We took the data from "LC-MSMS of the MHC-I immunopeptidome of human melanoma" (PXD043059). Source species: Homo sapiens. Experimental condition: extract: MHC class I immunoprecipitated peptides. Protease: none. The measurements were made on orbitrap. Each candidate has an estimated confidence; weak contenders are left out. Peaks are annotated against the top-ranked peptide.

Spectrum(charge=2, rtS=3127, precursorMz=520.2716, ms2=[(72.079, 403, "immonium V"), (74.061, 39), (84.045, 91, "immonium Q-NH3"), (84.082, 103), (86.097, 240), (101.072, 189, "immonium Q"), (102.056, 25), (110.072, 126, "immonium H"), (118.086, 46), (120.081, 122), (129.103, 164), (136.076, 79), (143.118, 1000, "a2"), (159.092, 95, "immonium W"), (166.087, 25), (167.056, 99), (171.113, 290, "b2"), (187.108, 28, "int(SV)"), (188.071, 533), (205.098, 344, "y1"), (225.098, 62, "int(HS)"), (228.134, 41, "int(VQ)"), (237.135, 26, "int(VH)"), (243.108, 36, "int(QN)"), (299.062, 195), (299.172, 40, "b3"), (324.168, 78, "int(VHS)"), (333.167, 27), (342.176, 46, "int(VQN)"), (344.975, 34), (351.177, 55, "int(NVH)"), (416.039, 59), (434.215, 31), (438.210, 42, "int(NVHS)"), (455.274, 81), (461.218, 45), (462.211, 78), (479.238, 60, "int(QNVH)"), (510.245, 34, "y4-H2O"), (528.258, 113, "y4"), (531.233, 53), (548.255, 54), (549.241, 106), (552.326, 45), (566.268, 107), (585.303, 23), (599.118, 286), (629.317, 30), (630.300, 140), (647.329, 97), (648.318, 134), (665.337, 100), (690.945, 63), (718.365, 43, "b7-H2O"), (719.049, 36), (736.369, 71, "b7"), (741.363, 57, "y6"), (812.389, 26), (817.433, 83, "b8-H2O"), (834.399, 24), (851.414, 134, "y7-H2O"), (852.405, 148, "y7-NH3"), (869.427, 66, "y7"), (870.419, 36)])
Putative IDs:
* AVQNVHSVW (firm)
Modifications: none
Formula: C47H70N14O13
Monoisotopic mass: 1038.5247 Da
Explained intensity: 53%
Cleavages seen: 5 of 8
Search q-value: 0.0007
Measured neutral mass: 1038.529 Da
Residues whose order the peaks leave open: A1-V2, N4-V5, H6-S7